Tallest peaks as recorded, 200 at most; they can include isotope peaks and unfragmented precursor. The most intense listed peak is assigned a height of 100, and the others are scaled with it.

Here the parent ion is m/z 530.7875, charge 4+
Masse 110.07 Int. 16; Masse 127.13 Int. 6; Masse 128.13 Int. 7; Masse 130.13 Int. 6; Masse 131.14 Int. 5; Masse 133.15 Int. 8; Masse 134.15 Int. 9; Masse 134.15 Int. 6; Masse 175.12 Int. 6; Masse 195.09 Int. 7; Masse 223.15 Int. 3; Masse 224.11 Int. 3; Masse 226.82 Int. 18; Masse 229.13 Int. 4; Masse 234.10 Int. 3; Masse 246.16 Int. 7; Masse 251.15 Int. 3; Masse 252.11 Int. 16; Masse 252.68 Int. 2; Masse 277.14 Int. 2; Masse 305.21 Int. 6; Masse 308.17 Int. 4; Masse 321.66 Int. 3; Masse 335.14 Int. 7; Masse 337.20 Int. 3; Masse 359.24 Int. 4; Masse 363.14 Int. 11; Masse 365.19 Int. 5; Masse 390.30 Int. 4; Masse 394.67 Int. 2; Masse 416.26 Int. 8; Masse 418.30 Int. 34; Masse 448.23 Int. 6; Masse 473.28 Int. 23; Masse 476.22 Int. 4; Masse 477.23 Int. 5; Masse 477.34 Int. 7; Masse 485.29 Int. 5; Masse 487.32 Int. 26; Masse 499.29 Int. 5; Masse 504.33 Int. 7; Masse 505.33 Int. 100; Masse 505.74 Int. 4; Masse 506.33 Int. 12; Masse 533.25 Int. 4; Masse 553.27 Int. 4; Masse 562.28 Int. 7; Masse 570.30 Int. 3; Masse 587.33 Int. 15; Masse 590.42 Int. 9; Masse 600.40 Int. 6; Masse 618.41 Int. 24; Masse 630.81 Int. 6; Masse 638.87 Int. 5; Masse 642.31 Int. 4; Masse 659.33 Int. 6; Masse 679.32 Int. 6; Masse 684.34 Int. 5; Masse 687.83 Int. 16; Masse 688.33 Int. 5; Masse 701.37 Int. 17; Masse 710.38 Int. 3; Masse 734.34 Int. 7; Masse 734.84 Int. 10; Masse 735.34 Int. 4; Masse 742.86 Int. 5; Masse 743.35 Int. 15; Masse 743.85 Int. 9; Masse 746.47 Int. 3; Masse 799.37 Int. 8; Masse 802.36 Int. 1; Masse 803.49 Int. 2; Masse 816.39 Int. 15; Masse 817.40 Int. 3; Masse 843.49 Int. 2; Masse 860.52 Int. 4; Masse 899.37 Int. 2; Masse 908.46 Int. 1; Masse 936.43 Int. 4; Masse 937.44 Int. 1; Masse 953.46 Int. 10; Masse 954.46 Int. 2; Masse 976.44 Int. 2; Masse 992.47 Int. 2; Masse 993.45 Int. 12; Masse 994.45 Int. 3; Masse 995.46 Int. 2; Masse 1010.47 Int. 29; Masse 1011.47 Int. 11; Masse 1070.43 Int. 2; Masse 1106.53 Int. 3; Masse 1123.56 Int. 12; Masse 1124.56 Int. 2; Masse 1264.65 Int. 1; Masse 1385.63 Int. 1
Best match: [+304.2071]-LSIQGGHLGHDNNGGIAR
Reliability: 99%
Modified residues: a TMTpro tag on the N-terminus | Elemental formula: C83[13C]7H147N29[15N]2O28 | Calculated monoisotopic mass: 2119.1207 Da | Mass error: +0.1 ppm | Backbone bonds with an ion: 17 of 17 | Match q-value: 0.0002 | Neutral mass: 2119.121 Da | Order not shown by the fragments: none
Fragment assignments: H immonium at 110.07, reporter ion at 127.13, reporter ion at 128.13, reporter ion at 130.13, reporter ion at 131.14, reporter ion at 133.15, reporter ion at 134.15, reporter ion at 134.15, y1 at 175.12, internal-GH at 195.09, internal-HL-CO at 223.15, y2-NH3 at 229.13, y2 at 246.16, internal-HL at 251.15, internal-GGH at 252.11, cleaved tag at 305.21, internal-GHL at 308.17, y3 at 359.24, internal-GGHL at 365.19, a1 at 390.30, y4 at 416.26, b1 at 418.30, y5 at 473.28, y9^2 at 477.23, a2 at 477.34, b2-H2O at 487.32, b7^2 at 499.29, b2 at 505.33, y10^2 at 505.74, b2 iso1 at 506.33, y11-H2O^2 at 553.27, y11^2 at 562.28, y6-NH3 at 570.30, y6 at 587.33, a3 at 590.42, b3-H2O at 600.40, b3 at 618.41, y12^2 at 630.81, y13^2 at 659.33, y14-NH3^2 at 679.32, y7-NH3 at 684.34, y14^2 at 687.83, y14^2 iso1 at 688.33, y7 at 701.37, b11^2 at 710.38, y15-H2O^2 at 742.86, y15-NH3^2 at 743.35, y15-NH3^2 iso1 at 743.85, b4 at 746.47, y8-NH3 at 799.37, b5 at 803.49, y8 at 816.39, y8 iso1 at 817.40, b6-NH3 at 843.49, b6 at 860.52, y9-NH3 at 936.43, y9-NH3 iso1 at 937.44, y9 at 953.46, y9 iso1 at 954.46, y10-H2O at 992.47, y10-NH3 at 993.45, y10-NH3 iso1 at 994.45, y10-NH3 iso2 at 995.46, y10 at 1010.47, y10 iso1 at 1011.47, y11-NH3 at 1106.53, y11 at 1123.56, y11 iso1 at 1124.56

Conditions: For digestion, trypsin was used. Measured on Orbitrap Fusion Lumos.